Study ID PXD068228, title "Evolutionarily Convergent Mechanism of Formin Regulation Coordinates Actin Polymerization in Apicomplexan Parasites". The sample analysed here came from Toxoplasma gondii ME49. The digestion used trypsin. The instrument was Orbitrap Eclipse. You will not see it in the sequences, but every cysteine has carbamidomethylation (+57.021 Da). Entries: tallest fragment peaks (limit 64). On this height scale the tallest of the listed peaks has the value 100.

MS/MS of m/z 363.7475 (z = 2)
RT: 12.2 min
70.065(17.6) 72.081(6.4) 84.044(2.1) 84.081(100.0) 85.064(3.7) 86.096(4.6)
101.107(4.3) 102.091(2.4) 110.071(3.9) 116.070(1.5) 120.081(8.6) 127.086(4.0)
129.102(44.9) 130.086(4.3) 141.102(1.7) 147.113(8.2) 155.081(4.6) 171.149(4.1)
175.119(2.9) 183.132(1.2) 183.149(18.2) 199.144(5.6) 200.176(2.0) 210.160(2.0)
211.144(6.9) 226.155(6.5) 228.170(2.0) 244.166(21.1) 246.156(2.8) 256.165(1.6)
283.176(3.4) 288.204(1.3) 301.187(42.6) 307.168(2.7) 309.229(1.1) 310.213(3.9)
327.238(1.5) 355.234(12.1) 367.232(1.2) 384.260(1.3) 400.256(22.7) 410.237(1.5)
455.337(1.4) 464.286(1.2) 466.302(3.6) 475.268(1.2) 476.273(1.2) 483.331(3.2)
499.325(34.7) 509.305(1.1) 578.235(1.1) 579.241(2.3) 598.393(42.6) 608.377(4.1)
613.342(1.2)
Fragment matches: y1 +K 147.113, y2 +P 244.166, y3 +G 301.187, y4 +V 400.256, y5 +V 499.325, y6 +V 598.393, b2 +KV 228.170, b3 +V 327.238, b5 +VG 483.331, y1-H2O 129.102, y1-NH3 130.086, y2-H2O 226.155, y3-H2O 283.176, b2-H2O 210.160, b2-NH3 211.144, b3-H2O 309.229, b3-NH3 310.213, b5-NH3 466.302, a1 101.107, a2 200.176, a5 455.337, prec-NH3 2+ 355.234, int GP-CO 127.086, int GP 155.081, int VV-CO 171.149, int VV 199.144, int VVG 256.165, immonium P 70.065, immonium V 72.081, immonium K-NH3 84.081
Top hit: KVVVGPK (confidence 99%)
Calculated mass: 725.4800 Da; Precursor error: +0.7 ppm; Share of listed intensity explained: 85%; Bonds covered: 6 of 6; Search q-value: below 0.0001; Source protein: Ribosomal protein RPS4 (RPS4, A0A125YYJ1); Location: 177-183; Organism: Toxoplasma gondii; Observed mass: 725.480 Da; Residues whose order the peaks leave open: none